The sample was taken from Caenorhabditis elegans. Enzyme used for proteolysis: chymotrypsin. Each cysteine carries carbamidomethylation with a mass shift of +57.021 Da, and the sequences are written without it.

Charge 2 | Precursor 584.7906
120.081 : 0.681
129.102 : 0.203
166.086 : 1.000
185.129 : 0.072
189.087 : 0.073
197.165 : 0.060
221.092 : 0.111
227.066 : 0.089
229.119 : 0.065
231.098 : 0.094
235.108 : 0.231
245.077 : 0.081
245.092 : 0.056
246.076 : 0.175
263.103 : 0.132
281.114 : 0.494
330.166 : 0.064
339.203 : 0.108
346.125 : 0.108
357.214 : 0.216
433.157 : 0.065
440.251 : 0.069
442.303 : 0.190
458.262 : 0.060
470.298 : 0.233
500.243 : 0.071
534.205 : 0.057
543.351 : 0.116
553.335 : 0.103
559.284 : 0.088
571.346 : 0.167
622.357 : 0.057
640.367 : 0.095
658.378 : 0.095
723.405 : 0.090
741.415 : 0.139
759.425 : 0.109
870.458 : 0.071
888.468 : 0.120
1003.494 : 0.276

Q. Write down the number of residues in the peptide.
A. Peptide length = 10 residues.

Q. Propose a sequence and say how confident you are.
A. KLDITSTEDF
Probability correct: 99%
Next best: -

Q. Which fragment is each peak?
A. 120.081: imm F, 166.086: y1, 189.087: int TS, 227.066: int ED-H2O, 229.119: int LD, 231.098: int TE, 245.077: int ED, 263.103: y2-H2O, 281.114: y2, 330.166: int DIT, 339.203: b3-H2O, 346.125: int TED, 357.214: b3, 433.157: int STED, 442.303: a4, 470.298: b4, 543.351: a5, 553.335: b5-H2O, 571.346: b5, 640.367: b6-H2O, 658.378: b6, 741.415: b7-H2O, 759.425: b7, 870.458: b8-H2O, 888.468: b8, 1003.494: b9

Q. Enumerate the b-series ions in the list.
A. b3, b4, b5, b6, b7, b8 and b9.